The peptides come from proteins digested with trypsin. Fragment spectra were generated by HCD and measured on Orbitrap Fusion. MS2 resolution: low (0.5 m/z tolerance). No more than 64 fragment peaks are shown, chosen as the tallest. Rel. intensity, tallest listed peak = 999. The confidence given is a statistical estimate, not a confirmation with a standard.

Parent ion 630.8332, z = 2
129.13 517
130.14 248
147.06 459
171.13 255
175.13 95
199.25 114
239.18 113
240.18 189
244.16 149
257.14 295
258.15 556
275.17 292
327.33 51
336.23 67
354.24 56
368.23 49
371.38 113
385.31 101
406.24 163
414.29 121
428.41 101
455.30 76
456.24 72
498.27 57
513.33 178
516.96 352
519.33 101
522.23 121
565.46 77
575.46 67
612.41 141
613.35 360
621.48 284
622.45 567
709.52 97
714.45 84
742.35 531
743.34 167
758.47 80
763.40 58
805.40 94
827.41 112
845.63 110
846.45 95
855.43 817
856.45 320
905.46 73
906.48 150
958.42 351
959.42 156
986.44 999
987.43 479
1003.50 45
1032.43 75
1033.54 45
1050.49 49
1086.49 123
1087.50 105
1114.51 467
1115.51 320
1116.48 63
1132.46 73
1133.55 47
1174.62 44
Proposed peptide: LDRIDELMQK
Conf.: 99%
Modified residues: none
Calculated monoisotopic mass: 1259.6544 Da
Error: -2.0 ppm
Intensity explained: 63%
Cleavages seen: 8 of 9
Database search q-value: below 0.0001
Observed mass: 1259.652 Da
Order not fixed by the main ion series: L1-D2
Explained peaks: 129.13 y1-H2O, 147.06 y1, 257.14 y2-H2O, 258.15 y2-NH3, 275.17 y2, 368.23 b3-NH3, 385.31 b3, 406.24 y3, 428.41 b7++, 498.27 b4, 516.96 y8++, 519.33 y4, 565.46 y9-H2O++, 613.35 b5, 742.35 b6, 743.34 b6 isotope, 763.40 y6, 827.41 a7, 855.43 b7, 856.45 b7 isotope, 986.44 b8, 987.43 b8 isotope, 1032.43 y8, 1033.54 y8 isotope, 1086.49 a9, 1114.51 b9, 1115.51 b9 isotope